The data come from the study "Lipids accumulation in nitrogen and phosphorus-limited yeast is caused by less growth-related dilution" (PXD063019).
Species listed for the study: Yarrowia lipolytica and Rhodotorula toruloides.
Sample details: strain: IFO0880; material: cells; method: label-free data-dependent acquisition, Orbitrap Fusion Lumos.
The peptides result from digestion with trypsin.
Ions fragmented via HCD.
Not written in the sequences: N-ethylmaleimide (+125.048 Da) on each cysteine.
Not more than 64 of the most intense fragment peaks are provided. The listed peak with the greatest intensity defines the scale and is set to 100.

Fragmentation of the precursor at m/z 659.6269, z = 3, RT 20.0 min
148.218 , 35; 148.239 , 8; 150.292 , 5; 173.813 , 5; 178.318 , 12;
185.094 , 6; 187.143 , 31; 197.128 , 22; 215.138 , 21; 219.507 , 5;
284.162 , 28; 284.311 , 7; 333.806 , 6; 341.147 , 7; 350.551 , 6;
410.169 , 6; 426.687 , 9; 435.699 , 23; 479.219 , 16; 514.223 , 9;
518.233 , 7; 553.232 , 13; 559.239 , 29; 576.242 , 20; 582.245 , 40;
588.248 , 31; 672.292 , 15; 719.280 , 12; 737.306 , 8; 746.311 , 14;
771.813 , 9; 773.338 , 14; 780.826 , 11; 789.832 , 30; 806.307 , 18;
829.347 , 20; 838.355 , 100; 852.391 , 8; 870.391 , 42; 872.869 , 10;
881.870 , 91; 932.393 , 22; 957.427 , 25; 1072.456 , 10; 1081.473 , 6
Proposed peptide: LTSPSSSSSADSPTSADDHK, 99%
Mods: none; Elemental formula: C78H125N23O37; Share of listed intensity explained: 73%
Interpreted peaks: 514.223 [y4], 672.292 [y6], 773.338 [y7], 870.391 [y8], 435.699 [y8^2], 957.427 [y9], 479.219 [y9^2], 1072.456 [y10], 746.311 [y15^2], 789.832 [y16^2], 838.355 [y17^2], 559.239 [y17^3], 881.870 [y18^2], 588.248 [y18^3], 932.393 [y19^2], 215.138 [b2], 852.391 [y8-18], 737.306 [y15-18^2], 780.826 [y16-18^2], 829.347 [y17-18^2], 872.869 [y18-18^2], 197.128 [b2-18], 284.162 [b3-18], 187.143 [a2], 185.094 [int. SP]